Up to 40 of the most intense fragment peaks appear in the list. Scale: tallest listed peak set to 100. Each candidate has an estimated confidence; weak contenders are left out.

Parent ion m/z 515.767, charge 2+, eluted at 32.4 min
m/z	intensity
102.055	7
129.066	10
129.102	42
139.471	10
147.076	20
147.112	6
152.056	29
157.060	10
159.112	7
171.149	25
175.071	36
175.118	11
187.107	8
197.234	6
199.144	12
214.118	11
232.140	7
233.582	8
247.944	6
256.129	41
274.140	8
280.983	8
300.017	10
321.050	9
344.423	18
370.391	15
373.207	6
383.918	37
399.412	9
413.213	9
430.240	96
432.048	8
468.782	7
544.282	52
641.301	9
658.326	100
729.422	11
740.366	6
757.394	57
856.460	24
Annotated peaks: 175.118 y1 +R; 232.140 y2 +G; 430.240 y4 +PT; 544.282 y5 +N; 658.326 y6 +N; 757.394 y7 +V; 856.460 y8 +V; 175.071 b2 +SS; 274.140 b3 +V; 373.207 b4 +V; 413.213 y4-NH3; 641.301 y6-NH3; 740.366 y7-NH3; 157.060 b2-H2O; 256.129 b3-H2O; 147.076 a2; 159.112 int(SV-CO); 171.149 int(VV-CO); 187.107 int(SV); 199.144 int(VV); 214.118 int(VN)
Best candidate: SSVVNNPTGR, 99%
Modified residues: none
Molecular formula: C41H71N15O16
Monoisotopic mass: 1029.5203 Da
Matched intensity: 68%
From protein: Stationary-phase-induced ribosome-associated protein (sra, P68193)
Location: 30-39
Observed mass: 1029.519 Da
Order not fixed by the main ion series: P7-T8

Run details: Experimental condition: material: cell-free expression reaction (PURE system); time: 16 h at 37 °C; extract: tryptic digest. Enzymatic digestion was performed using trypsin. The experiment used Q Exactive as its mass spectrometer.